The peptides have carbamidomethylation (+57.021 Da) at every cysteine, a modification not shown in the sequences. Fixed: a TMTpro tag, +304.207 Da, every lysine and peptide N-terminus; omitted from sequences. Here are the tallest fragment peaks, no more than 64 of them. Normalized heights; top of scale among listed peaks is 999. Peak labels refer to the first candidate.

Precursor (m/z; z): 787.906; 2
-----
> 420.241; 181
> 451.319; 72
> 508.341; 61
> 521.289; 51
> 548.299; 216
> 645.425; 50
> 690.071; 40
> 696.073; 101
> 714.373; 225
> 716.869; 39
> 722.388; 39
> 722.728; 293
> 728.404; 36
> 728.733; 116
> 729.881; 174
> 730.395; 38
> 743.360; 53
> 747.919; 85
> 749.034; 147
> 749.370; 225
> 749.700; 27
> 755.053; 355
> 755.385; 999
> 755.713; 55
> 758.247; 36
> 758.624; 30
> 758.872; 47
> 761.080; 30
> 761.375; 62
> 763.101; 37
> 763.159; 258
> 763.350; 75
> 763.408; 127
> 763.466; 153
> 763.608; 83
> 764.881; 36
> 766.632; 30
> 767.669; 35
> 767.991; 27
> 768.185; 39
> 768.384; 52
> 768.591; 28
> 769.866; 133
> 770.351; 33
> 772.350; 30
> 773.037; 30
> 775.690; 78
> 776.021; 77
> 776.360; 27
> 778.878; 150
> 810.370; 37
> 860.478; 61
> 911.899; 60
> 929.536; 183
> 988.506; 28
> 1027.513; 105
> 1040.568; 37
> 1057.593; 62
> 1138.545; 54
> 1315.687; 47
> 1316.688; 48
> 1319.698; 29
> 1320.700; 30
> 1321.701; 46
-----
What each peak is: [(451.32, "y1 +K"), (508.34, "y2 +G"), (763.47, "y5 +PSA"), (1027.51, "y7 +PS(+79.97)"), (420.24, "b1 +D"), (548.30, "b2 +Q"), (929.54, "y7-H3PO4"), (1057.59, "y8-H3PO4"), (1138.55, "y8-NH3"), (714.37, "b4-H3PO4")]
Plausible peptides:
1. DQPS(+79.97)PSAGK, 99%
Modified residues: phosphorylation on S4 | Formula: C52[13C]14H110N13[15N]4O24P | Backbone bonds with an ion: 5 of 8 | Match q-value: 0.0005 | Protein: PH and SEC7 domain-containing protein 4 (Psd4, Q8BLR5)

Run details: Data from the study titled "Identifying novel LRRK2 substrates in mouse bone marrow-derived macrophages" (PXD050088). In terms of species, the sample is from Mus musculus. Conditions of this sample: material: bone marrow-derived macrophages. Proteins were subjected to digestion with trypsin. MS/MS on Orbitrap Eclipse, fragmentation by CID.